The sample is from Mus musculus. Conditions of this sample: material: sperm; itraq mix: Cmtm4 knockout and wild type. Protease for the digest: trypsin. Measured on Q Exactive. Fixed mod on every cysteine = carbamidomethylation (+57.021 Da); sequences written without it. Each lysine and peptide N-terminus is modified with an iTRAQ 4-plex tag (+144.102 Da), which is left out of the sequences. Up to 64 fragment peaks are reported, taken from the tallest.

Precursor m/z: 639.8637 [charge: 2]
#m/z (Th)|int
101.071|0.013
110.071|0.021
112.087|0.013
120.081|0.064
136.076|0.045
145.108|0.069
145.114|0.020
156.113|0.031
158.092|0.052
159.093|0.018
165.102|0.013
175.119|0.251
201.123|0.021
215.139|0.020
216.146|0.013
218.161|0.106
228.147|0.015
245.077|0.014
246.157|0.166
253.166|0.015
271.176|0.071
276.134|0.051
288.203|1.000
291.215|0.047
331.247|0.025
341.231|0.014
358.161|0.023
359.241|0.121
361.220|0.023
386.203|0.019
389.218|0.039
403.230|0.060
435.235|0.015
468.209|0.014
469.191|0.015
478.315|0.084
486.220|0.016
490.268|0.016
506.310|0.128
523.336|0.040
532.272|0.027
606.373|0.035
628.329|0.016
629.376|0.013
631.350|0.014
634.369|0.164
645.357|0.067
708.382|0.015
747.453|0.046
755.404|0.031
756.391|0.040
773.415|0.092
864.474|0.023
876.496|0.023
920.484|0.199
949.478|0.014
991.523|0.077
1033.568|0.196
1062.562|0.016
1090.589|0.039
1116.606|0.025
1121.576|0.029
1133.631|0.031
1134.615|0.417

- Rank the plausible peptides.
  TLFQLEDLR
Estimated probability: 99%

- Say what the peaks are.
  175.119: y1+ | 288.203: y2+ | 403.230: y3+ | 532.272: y4+ | 645.357: y5+ | 773.415: y6+ | 920.484: y7+ | 1033.568: y8+ | 246.157: b1+ | 359.241: b2+ | 506.310: b3+ | 634.369: b4+ | 747.453: b5+ | 876.496: b6+ | 991.523: b7+ | 158.092: y1-NH3+ | 271.176: y2-NH3+ | 386.203: y3-NH3+ | 628.329: y5-NH3+ | 755.404: y6-H2O+ | 756.391: y6-NH3+ | 341.231: b2-H2O+ | 218.161: a1+ | 331.247: a2+ | 478.315: a3+ | 606.373: a4+ | 631.350: precursor-NH3++ | 245.077: ED internal | 276.134: FQ internal | 358.161: LED internal | 389.218: LFQ internal | 486.220: QLED internal | 101.071: imm(Q) | 112.087: imm(R-NH3) | 120.081: imm(F) | 145.108: intact tag

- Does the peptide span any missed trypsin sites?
  Missed sites: 0.

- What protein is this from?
  Unconventional myosin-Ib (Myo1b, P46735), residues 692 to 700.

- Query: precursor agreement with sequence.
  That is an error of +2.1 ppm, since the calculated m/z is 639.8623.

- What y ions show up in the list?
  y1, y2, y3, y4, y5, y6, y7 and y8.